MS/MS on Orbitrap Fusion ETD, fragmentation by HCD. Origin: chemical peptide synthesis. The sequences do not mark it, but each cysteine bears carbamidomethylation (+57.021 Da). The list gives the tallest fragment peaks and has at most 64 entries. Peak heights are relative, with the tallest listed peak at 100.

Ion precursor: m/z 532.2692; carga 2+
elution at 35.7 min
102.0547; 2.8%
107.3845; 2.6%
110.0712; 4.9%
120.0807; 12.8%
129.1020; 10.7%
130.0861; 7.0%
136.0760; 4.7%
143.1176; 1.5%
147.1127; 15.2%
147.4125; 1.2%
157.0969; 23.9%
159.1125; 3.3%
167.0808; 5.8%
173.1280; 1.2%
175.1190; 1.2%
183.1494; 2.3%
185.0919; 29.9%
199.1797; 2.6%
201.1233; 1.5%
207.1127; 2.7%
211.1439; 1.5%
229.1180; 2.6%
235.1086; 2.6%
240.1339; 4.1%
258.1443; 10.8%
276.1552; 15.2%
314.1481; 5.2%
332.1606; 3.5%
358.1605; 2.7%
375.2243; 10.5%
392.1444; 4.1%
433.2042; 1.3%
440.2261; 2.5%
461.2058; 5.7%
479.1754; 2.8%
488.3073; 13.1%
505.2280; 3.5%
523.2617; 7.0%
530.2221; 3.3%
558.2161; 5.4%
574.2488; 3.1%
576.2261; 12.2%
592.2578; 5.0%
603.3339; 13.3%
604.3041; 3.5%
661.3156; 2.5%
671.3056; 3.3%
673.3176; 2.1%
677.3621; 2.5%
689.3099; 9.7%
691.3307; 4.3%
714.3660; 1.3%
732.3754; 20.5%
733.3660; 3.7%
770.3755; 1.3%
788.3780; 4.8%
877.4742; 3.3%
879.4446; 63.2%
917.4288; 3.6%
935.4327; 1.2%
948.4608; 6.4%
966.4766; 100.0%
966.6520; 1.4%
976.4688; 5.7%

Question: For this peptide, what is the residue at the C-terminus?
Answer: Lysine, written K.

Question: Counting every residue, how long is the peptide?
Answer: Its length is 9 residues.

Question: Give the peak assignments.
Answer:
| m/z | ion |
|---|---|
| 102.0547 | immonium E |
| 120.0807 | immonium F |
| 129.1020 | y1-18 |
| 130.0861 | y1-17 |
| 147.1127 | y1 |
| 157.0969 | a2 |
| 167.0808 | b2-18 |
| 185.0919 | b2 |
| 201.1233 | internal DL-28 |
| 207.1127 | internal SF-28 |
| 229.1180 | internal DL |
| 235.1086 | internal SF |
| 258.1443 | y2-18 |
| 276.1552 | y2 |
| 314.1481 | b3-18 |
| 332.1606 | b3 |
| 358.1605 | internal EDL |
| 375.2243 | y3 |
| 392.1444 | internal FED |
| 433.2042 | a4 |
| 440.2261 | y7^2+ |
| 461.2058 | b4 |
| 479.1754 | internal SFED |
| 488.3073 | y4 |
| 505.2280 | internal FEDL |
| 523.2617 | p-18^2+ |
| 558.2161 | b5-18 |
| 576.2261 | b5 |
| 603.3339 | y5 |
| 661.3156 | a6 |
| 671.3056 | b6-18 |
| 689.3099 | b6 |
| 714.3660 | y6-18 |
| 732.3754 | y6 |
| 770.3755 | b7-18 |
| 788.3780 | b7 |
| 879.4446 | y7 |
| 917.4288 | b8 |
| 948.4608 | y8-18 |
| 966.4766 | y8 |

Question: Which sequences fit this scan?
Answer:
* PSFEDLVEK	near certain

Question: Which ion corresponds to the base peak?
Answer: At m/z 966.4766: y8, corresponding to the last 8 residues (SFEDLVEK), charge 1+.